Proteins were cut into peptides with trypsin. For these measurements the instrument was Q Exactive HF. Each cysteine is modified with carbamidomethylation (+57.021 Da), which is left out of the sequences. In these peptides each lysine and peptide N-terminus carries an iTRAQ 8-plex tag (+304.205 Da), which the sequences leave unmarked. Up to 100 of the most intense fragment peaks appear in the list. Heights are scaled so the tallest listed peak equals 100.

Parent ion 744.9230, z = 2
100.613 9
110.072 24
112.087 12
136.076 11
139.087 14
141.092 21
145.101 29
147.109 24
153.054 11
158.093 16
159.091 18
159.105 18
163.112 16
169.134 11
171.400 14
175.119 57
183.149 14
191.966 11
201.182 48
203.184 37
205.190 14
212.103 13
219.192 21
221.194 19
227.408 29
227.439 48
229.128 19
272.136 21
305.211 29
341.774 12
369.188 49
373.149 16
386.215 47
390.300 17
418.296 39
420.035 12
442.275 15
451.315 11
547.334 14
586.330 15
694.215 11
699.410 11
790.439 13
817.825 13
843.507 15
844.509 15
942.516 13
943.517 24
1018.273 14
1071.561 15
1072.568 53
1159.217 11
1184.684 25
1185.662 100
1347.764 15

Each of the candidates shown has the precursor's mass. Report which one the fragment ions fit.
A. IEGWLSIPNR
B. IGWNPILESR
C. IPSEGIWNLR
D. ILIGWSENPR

Selected: A, IEGWLSIPNR. Matched b and y fragment ions: 9 for A, 3 for B, 3 for C and 4 for D.

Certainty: very high
Labelled peaks: immonium R-NH3 112.087 | y1-NH3 158.093 | immonium W 159.091 | y1 175.119 | y2-NH3 272.136 | intact tag 305.211 | y3-NH3 369.188 | int(EGW) 373.149 | y3 386.215 | a1 390.300 | b1 418.296 | b2 547.334 | y5 586.330 | y6 699.410 | b4 790.439 | y8 942.516 | y9 1071.561